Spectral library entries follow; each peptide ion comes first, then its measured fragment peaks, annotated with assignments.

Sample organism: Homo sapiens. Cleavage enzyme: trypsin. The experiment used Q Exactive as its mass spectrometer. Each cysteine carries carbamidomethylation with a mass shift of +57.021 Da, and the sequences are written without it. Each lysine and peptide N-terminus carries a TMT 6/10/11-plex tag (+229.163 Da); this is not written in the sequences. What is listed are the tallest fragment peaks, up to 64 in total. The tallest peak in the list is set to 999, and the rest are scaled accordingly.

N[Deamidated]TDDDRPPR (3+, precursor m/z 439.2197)
110.071:71 112.087:318[R-NH3 immonium] 113.071:58 115.086:222 116.070:96 125.070:55 136.075:157 140.081:100 158.092:112[y1-NH3] 171.076:80
175.119:999[y1] 176.159:67 185.103:49 185.116:180[y3++] 189.086:53 195.112:66[internal-PP] 199.107:50 212.102:45 212.139:163 213.123:64
230.170:310[intact tag] 233.642:87 237.098:52 237.135:52 248.180:387 254.161:92[y2-H2O] 254.652:144[y4-NH3++] 255.108:337 255.144:193[y2-NH3] 263.166:980[y4++]
272.134:178[internal-DR] 272.171:421[y2] 273.211:229 282.156:80 309.191:113 311.674:46[y5-H2O++] 312.165:81[y5-NH3++] 320.679:843[y5++] 342.129:57 345.196:756[b1]
351.214:110[y3-H2O] 352.197:229[y3-NH3] 369.187:127[y6-H2O++] 369.224:984[y3] 378.192:234[y6++] 387.162:48[internal-DDR] 427.195:52[y7-NH3++] 428.234:92[b2-H2O] 446.244:90[b2] 465.293:51
466.278:105 474.218:81[b6++] 484.250:58 486.229:187[y8++] 508.299:101[y4-NH3] 561.270:325[b3] 603.236:57 604.314:54 623.325:104[y5-NH3] 676.295:359[b4]
695.344:55 738.349:92[y6-NH3] 791.323:90[b5] 808.349:82
Reliability: firm

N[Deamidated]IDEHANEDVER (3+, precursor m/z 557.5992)
110.071:999[H immonium] 112.050:33 112.087:40[R-NH3 immonium] 115.086:28 116.070:51 136.061:43 136.075:50 155.081:31 158.044:29 158.092:66[y1-NH3]
174.075:21 175.118:317[y1] 181.108:30[internal-HA-CO] 186.087:41[internal-AN] 201.123:42[internal-ID-CO] 209.103:35[internal-HA] 216.049:27 221.103:73 226.118:27 229.118:37[internal-ID]
230.169:113[intact tag] 238.118:26 244.092:42[internal-NE] 245.076:30[internal-DE] 248.180:75 249.097:63[internal-EH-H2O] 256.128:30 267.108:66[internal-EH] 269.124:44 273.211:54
287.087:32 287.134:43[y2-NH3] 304.160:30[y2] 331.076:28 345.196:314[b1] 359.119:30[internal-NED] 359.212:34 376.275:38 383.239:32 397.206:29
403.229:190[y3] 406.209:31 420.207:61[b5++] 430.156:23[internal-ANED] 458.280:107[b2] 477.322:22 501.229:26[y4-NH3] 501.321:21 518.255:62[y4] 529.271:50
564.354:54 572.324:48 573.306:399[b3] 629.286:21[y5-H2O] 642.355:29 647.297:46[y5] 673.367:21 674.354:144[a4] 701.364:32 702.348:364[b4]
744.313:36[y6-NH3] 761.339:137[y6] 762.331:23 832.377:182[y7]
Reliability: firm

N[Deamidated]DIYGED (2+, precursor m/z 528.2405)
110.071:248 116.034:38[y1-H2O] 116.070:13 119.049:39 124.039:34 134.044:204[y1] 136.075:577[Y immonium] 141.065:107 142.086:34 148.060:16
152.056:18 158.092:17 159.076:168[internal-GE-CO] 166.060:11 170.044:91 170.081:12 173.149:11 175.119:84 176.159:14 181.060:18
186.152:11 187.071:148[internal-GE] 188.159:14 193.096:15[internal-YG-CO] 193.108:37 209.092:13 213.123:12 221.092:42[internal-YG] 227.066:53 230.170:202[intact tag]
237.134:21 241.118:33 245.076:198[y2-H2O] 247.196:17 248.180:96 269.106:16 271.176:27 273.211:64 285.070:23 299.191:17
302.097:23[y3-H2O] 345.196:307[b1] 361.197:19 362.223:14 367.235:26 368.233:35 369.237:87 376.275:76 388.239:49 413.227:20
432.228:15[a2] 442.211:28[b2-H2O] 452.176:36 460.223:999[b2] 473.327:180 545.312:203[a3] 572.323:28 573.307:369[b3] 604.367:30 708.375:123[a4]
736.370:112[b4] 765.394:26[a5] 793.390:94[b5] 894.438:11
Reliability: firm